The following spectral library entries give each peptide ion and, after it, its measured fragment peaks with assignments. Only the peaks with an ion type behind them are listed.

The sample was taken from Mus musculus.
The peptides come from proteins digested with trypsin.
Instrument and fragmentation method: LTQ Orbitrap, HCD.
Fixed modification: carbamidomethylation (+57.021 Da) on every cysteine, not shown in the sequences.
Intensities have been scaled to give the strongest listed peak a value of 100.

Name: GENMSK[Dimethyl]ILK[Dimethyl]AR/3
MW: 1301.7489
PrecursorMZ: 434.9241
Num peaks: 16
157.107 10 y1-18
158.091 14 y1-17
159.077 32 a2
175.119 100 y1
187.071 13 b2
246.155 10 y2
386.187 13 b7-17^2
392.793 7 y6^2
402.280 12 y3
501.832 28 y8^2
515.370 11 y4
550.338 19 y9-17^2
558.850 50 y9^2
564.823 7 b10^2
628.447 14 y5
871.604 14 y7
Assignment confidence: very likely, 90%

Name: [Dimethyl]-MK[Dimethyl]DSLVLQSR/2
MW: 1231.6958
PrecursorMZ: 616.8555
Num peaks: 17
132.084 85 a1
158.092 5 y1-17
175.119 20 y1
431.234 3 b3
503.296 3 y4
518.264 3 b4
602.360 2 y5
631.346 6 b5
730.420 11 b6
802.482 30 y7
843.506 2 b7
899.508 3 y8-18
900.474 3 y8-17
917.506 22 y8
1055.620 5 y9-18
1056.602 6 y9-17
1073.631 100 y9
Assignment confidence: very likely, 90%

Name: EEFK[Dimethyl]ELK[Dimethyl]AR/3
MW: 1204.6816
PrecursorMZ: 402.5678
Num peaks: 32
120.081 13 Imm-F
157.108 3 y1-18
158.092 5 y1-17
175.119 40 y1
201.644 7 y3^2
231.096 6 a2
241.082 3 b2-18
246.155 15 y2
258.187 100 y4^2
259.091 3 b2
286.177 2 int K[Dimethyl]E
316.539 29 y7^3
322.711 3 y5^2
359.554 4 y8^3
396.564 26 prec-18^3
399.260 2 int K[Dimethyl]EL
400.772 8 y6^2
433.245 8 int EFK[Dimethyl]
471.769 2 b7-18^2
474.305 17 y7^2
480.775 5 b7^2
515.368 5 y4
516.286 14 b8^2
529.818 4 y8-18^2
534.293 7 a4
538.825 6 y8^2
544.276 18 b4-18
562.288 11 b4
644.410 7 y5
663.338 4 a5
673.320 11 b5-18
691.321 4 b5
Assignment confidence: very likely, 90%